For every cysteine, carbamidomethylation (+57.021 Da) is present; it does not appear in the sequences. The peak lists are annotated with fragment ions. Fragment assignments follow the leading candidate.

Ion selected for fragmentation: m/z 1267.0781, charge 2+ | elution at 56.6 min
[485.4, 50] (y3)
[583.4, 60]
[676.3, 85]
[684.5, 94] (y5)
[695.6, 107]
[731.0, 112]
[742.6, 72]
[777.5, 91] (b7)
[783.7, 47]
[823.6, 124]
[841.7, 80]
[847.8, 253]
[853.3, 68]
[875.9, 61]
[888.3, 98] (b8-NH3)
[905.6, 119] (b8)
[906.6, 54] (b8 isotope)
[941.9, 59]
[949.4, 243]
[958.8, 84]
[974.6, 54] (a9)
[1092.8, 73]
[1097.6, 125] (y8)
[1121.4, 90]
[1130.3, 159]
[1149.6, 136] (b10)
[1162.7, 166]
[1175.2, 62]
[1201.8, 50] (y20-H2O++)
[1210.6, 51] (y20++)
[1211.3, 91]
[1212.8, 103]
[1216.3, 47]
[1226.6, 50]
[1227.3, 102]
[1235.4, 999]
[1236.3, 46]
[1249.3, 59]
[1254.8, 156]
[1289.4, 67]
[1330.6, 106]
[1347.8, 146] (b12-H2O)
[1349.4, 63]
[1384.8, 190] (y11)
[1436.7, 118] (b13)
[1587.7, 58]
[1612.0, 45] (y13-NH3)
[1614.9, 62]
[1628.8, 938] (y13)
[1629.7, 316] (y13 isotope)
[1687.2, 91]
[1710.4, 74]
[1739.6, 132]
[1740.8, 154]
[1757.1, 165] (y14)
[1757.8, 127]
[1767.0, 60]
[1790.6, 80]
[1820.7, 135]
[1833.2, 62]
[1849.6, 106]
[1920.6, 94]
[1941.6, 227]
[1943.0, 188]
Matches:
#1 LPSFM[+15.9949]GQQPFDTASYYAQFYR: 0.99
Elemental formula: C118H161N27O34S
Monoisotopic mass: 2532.1420 Da
Intensity explained: 34%
Measured neutral mass: 2532.142 Da
Order taken from the database: P2-Q7, P9-F10, D11-A13, S14-Y16, A17-Q18, F19-R21

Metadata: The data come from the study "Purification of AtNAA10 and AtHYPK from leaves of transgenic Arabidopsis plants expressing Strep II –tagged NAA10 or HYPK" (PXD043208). The sample derives from Arabidopsis thaliana. Experimental condition: material: leaf; time: 6 weeks after germination; medium: soil, short-day; extract: Strep-Tactin XT affinity pull-down eluate. Protease for the digest: trypsin. Spectra were acquired by CID fragmentation; the instrument was Q Exactive HF. Fragment m/z values are accurate only to about 0.5.